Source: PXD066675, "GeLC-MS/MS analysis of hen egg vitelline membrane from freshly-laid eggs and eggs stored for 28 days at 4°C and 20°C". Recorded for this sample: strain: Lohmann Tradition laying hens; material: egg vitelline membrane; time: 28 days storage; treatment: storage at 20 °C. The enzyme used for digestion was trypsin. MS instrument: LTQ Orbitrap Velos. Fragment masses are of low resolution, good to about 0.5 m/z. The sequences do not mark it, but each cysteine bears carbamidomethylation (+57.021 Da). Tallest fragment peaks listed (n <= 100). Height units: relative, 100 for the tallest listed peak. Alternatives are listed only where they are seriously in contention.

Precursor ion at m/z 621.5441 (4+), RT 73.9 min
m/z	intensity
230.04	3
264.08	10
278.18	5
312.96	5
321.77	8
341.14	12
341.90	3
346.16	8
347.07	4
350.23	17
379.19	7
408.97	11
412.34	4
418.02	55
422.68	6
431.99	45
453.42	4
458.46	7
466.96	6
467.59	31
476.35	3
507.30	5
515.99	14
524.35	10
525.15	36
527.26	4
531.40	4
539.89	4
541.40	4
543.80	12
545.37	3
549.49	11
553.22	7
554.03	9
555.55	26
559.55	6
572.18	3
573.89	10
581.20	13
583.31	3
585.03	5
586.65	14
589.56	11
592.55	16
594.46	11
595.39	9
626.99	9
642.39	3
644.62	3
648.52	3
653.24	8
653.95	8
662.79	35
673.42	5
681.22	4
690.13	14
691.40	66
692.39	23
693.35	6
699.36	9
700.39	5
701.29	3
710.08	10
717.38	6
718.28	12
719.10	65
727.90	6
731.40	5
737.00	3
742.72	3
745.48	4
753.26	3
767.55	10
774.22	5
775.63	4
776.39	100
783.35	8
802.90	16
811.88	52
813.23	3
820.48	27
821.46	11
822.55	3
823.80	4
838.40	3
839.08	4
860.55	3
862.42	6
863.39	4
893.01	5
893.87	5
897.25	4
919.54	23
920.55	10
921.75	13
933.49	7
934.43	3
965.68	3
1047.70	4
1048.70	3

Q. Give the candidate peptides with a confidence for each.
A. [-17.0265]-QFCHSGYANGFALKVEPSQFGR - 99%

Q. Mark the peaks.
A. 379.19 = y3; 467.59 = b8^2; 507.30 = y4; 524.35 = y9^2; 525.15 = b9^2; 555.55 = b15^3; 594.46 = y5; 626.99 = b11^2; 673.42 = y6-H2O; 690.13 = y12^2; 691.40 = y6; 692.39 = y6 M+1; 719.10 = b13^2; 820.48 = y7; 821.46 = y7 M+1; 919.54 = y8; 920.55 = y8 M+1; 1047.70 = y9

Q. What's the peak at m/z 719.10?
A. m/z: 719.10 | Ion: b13^2 | Description: the first 13 residues (QFCHSGYANGFAL), charge 2+

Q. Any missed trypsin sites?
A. 1, after K14.